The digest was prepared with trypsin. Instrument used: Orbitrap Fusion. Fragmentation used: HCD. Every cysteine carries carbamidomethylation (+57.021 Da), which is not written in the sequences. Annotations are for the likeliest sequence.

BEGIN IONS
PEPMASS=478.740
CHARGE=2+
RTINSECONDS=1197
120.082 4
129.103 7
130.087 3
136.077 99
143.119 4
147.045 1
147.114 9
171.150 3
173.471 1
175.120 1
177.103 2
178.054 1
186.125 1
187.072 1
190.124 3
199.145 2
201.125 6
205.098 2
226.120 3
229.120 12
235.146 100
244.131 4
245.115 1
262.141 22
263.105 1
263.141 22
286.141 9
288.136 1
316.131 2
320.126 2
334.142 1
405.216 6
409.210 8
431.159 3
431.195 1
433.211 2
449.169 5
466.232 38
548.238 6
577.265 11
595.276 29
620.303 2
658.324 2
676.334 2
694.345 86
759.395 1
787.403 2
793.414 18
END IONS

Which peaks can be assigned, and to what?
147.114 → y1 +K
262.141 → y2 +D
409.210 → y3 +F
466.232 → y4 +G
595.276 → y5 +E
694.345 → y6 +V
793.414 → y7 +V
263.141 → b2 +YV
129.103 → y1-H2O
130.087 → y1-NH3
244.131 → y2-H2O
245.115 → y2-NH3
577.265 → y5-H2O
676.334 → y6-H2O
235.146 → a2
171.150 → internal VV-CO
177.103 → internal GF-CO
187.072 → internal EG
199.145 → internal VV
201.125 → internal VE-CO
205.098 → internal GF
229.120 → internal VE
263.105 → internal FD
286.141 → internal VEG
316.131 → internal EGF-H2O
320.126 → internal GFD
334.142 → internal EGF
433.211 → internal VEGF
449.169 → internal EGFD
120.082 → immonium F
136.077 → immonium Y

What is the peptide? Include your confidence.
1) YVVEGFDK (confident)

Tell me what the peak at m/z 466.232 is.
The identity of the m/z 466.232 peak is y4: the last 4 residues (GFDK), charge 1+.